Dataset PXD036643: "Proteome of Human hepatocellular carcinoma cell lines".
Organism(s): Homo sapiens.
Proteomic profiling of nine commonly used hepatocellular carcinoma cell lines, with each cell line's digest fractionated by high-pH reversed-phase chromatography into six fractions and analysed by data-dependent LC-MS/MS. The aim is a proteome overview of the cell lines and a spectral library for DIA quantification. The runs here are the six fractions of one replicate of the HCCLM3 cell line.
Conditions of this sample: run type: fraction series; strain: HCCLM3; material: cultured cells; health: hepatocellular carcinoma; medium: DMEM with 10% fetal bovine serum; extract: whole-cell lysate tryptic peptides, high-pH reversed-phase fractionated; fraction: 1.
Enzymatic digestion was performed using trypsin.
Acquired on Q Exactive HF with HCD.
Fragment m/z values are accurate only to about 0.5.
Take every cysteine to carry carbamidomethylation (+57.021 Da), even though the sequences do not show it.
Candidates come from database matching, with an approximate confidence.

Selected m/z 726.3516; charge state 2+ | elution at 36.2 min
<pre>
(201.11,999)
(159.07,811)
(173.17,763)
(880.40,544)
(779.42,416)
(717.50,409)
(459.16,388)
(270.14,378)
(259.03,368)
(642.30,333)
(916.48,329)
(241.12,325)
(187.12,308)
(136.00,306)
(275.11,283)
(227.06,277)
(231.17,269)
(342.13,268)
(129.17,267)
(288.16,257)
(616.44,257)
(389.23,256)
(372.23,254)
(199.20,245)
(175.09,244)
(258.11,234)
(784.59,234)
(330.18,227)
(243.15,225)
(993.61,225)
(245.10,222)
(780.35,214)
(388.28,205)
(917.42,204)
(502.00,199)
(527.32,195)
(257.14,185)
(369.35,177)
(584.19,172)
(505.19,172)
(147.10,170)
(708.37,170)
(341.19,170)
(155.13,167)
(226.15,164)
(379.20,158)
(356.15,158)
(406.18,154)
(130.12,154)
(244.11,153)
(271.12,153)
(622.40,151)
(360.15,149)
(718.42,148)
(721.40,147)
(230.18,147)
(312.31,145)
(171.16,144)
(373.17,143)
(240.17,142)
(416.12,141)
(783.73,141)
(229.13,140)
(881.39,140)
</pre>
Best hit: AEEEIYTNLNQK
Estimated confidence: 99%
Modifications: none
Formula: C62H98N16O24
Calculated monoisotopic mass: 1450.6940 Da
Matched intensity: 34%
Cleavages seen: 8 of 11
Protein's organism: Homo sapiens
Residues the ladder does not order: A1-E2, Y6-T7, N8-L9
Ion assignments: 147.10 [y1] | 275.11 [y2] | 389.23 [y3] | 616.44 [y5] | 880.40 [y7] | 993.61 [y8] | 201.11 [b2] | 330.18 [b3] | 459.16 [b4] | 129.17 [y1-H2O] | 257.14 [y2-H2O] | 258.11 [y2-NH3] | 372.23 [y3-NH3] | 173.17 [a2] | 136.00 [imm. Y] | 881.39 [y7 13C]